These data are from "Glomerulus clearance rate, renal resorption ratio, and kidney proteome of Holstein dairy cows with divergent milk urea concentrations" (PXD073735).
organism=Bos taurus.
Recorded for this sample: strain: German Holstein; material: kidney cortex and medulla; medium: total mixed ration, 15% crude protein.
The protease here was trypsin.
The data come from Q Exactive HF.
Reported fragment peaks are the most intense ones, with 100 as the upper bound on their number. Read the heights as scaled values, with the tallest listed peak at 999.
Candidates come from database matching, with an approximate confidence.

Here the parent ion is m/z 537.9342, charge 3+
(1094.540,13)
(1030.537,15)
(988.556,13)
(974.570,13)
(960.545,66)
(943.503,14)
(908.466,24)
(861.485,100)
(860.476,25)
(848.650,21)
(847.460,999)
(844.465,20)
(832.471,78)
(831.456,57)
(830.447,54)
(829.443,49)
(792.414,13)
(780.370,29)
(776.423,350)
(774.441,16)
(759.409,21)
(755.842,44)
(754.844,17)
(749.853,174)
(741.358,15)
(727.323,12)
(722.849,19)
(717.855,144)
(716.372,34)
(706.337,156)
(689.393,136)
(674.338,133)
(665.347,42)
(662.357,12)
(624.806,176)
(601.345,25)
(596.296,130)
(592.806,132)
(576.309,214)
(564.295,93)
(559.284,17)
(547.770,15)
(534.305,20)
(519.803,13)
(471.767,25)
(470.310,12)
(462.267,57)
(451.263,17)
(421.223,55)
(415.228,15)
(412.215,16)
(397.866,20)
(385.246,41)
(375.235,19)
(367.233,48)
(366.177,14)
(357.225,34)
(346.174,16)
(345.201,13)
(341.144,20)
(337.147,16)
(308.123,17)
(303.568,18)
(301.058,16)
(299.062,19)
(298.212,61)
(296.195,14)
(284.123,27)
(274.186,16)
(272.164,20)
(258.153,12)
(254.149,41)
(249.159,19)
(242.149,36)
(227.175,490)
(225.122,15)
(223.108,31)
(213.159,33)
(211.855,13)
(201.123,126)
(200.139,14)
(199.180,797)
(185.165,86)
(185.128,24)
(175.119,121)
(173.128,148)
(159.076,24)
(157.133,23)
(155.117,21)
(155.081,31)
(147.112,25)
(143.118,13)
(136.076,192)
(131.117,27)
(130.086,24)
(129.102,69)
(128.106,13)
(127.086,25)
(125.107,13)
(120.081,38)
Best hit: LSYGPGEKDMIVM[Oxidation]R
Reliability: 98%
Mods: oxidation on M13 | Elemental formula: C69H114N18O22S2 | Monoisotopic mass: 1610.7796 Da | Error: +0.7 ppm | Share of listed intensity explained: 28% | Bond coverage: 10 of 13 | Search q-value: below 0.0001 | Source protein: Alpha-aminoadipic semialdehyde synthase, mitochondrial (AASS, A8E657) | Neutral mass: 1610.781 Da | Residues whose order the peaks leave open: G4-P5, G6-E7, V12-M13
Peak identities: [(136.076, "Y immonium"), (173.128, "a2"), (175.119, "y1"), (201.123, "b2"), (284.123, "internal PGE"), (308.123, "internal SYG"), (341.144, "internal GPGE"), (346.174, "b3-H2O"), (357.225, "y3-CH4SO"), (412.215, "internal PGEK"), (421.223, "y3"), (470.310, "y4-CH4SO"), (534.305, "y4"), (547.770, "y9 2+"), (592.806, "y11-CH4SO 2+"), (601.345, "y5-CH4SO"), (624.806, "y11 2+"), (665.347, "y5"), (674.338, "y12-CH4SO 2+"), (706.337, "y12 2+"), (716.372, "y6-CH4SO"), (717.855, "y13-CH4SO 2+"), (749.853, "y13 2+"), (780.370, "y6"), (844.465, "y7-CH4SO"), (908.466, "y7"), (1030.537, "y9-CH4SO"), (1094.540, "y9")]
Apparently also in the isolation window: LLASINSTVR (2+), giving b2 227.175, y2 274.186, b3 298.212, y3 375.235, b4 385.246, y4 462.267, y5 576.309, y6 689.393, y7 776.423, y8 847.460, y9 960.545